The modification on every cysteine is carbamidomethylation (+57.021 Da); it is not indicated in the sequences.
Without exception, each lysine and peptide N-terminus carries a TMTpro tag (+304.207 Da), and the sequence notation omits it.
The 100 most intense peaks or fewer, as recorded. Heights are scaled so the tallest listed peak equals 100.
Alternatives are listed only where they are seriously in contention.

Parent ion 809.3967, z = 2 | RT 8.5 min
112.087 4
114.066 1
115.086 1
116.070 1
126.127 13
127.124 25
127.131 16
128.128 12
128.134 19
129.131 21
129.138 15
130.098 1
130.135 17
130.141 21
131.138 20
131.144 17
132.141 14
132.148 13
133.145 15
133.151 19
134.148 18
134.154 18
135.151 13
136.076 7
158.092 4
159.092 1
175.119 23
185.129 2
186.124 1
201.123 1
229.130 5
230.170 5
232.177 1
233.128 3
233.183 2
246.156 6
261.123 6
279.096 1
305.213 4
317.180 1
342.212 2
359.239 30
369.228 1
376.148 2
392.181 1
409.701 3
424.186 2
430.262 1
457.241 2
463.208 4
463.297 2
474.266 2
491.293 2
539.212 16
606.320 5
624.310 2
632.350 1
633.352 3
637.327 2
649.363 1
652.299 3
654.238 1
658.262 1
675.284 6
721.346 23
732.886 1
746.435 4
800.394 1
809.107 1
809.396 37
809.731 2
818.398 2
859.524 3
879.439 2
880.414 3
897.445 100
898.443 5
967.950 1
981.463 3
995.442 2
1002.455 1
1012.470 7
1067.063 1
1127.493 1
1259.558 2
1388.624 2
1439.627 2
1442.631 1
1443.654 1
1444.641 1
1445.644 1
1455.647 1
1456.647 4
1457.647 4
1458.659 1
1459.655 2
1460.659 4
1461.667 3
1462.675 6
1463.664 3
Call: WDDPYYDIAR [firm, 99%]
PTMs: only the fixed ones
Chemical formula: C69[13C]7H105N15[15N]2O22
Calculated mass: 1616.7796 Da
Mass error: -0.4 ppm
Intensity explained: 87%
Cleavages seen: 9 of 9
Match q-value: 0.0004
Taxon: Homo sapiens
Stretches of unproven order: none
Annotated peaks: y1 at 175.119; y2 at 246.156; y3 at 359.239; y4 at 474.266; y5 at 637.327; y6 at 800.394; y7 at 897.445; y8 at 1012.470; y9 at 1127.493; b1 at 491.293; b2 at 606.320; b3 at 721.346; b4 at 818.398; b5 at 981.463; b7 at 1259.558; y1-NH3 at 158.092; y2-NH3 at 229.130; y3-NH3 at 342.212; y4-NH3 at 457.241; y7-H2O at 879.439; y7-NH3 at 880.414; y8-NH3 at 995.442; a1 at 463.297; p²⁺ at 809.396; internal IA at 185.129; internal PY-CO at 233.128; internal PY at 261.123; internal YD at 279.096; internal DPY at 376.148; internal YDI at 392.181; internal PYY at 424.186; internal DPYY at 539.212; internal PYYDI at 652.299; immonium R-NH3 at 112.087; immonium Y at 136.076; immonium W at 159.092; tag ion at 305.213; reporter at 126.127; reporter at 127.124; reporter at 127.131; reporter at 128.128; reporter at 128.134; reporter at 129.131; reporter at 129.138; reporter at 130.135; reporter at 130.141; reporter at 131.138; reporter at 131.144; reporter at 132.141; reporter at 132.148; reporter at 133.145; reporter at 133.151; reporter at 134.148; reporter at 134.154; reporter at 135.151; y7 iso1 at 898.443

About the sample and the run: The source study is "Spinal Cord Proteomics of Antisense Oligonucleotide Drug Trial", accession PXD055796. The sample material stems from Homo sapiens. The sample: run type: fraction series; material: spinal cord tissue; extract: high-pH reversed-phase peptide fraction; fraction: 54. Proteolysis was carried out with trypsin. Data were collected with HCD fragmentation on Orbitrap Astral.